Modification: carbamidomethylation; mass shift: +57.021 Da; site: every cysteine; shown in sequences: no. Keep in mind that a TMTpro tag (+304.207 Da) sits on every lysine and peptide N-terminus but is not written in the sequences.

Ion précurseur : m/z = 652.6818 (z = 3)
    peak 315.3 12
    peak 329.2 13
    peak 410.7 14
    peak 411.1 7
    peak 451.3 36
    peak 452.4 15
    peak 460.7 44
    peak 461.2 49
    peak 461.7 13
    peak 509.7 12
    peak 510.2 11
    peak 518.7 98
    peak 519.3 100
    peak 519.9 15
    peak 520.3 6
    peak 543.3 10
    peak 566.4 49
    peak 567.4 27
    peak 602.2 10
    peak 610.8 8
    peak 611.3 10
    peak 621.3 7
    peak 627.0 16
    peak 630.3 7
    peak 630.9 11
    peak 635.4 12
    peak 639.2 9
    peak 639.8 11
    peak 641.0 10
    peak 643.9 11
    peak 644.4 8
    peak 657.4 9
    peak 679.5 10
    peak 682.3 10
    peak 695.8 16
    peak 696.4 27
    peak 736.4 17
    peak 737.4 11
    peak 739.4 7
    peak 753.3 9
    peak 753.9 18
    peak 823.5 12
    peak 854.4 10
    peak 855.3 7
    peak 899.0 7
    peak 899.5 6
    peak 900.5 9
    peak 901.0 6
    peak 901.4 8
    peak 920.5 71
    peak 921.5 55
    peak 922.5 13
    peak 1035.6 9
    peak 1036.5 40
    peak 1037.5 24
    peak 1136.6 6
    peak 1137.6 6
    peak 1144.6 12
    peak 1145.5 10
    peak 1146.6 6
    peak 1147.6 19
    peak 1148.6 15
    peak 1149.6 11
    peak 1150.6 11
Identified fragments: 329.2 -> b3 2+, 410.7 -> b4 2+, 451.3 -> y1, 452.4 -> y1 isotope, 460.7 -> y6 2+, 518.7 -> b6 2+ or y7 2+, 566.4 -> y2, 610.8 -> b8 2+, 630.3 -> b9-H2O 2+, 639.8 -> b9 2+, 657.4 -> b3, 679.5 -> y3, 695.8 -> b10 2+, 736.4 -> y4, 753.3 -> b11 2+, 823.5 -> y5, 920.5 -> y6, 1035.6 -> y7, 1036.5 -> b6, 1037.5 -> b6 isotope, 1136.6 -> y8
Peptide call: NTHYTDPSGLDK
Conf.: very strong, 99%
Lower-ranked matches: -
Protein's organism: Streptomyces formicae; Observed mass: 1955.024 Da; Order not fixed by the main ion series: N1-H3

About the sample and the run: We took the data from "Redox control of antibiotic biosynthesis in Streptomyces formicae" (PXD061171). The sample originates from Streptomyces formicae. Proteins were subjected to digestion with trypsin. The mass spectrometer used was Orbitrap Eclipse, with CID as the fragmentation method. Fragment masses are of low resolution, good to about 0.5 m/z.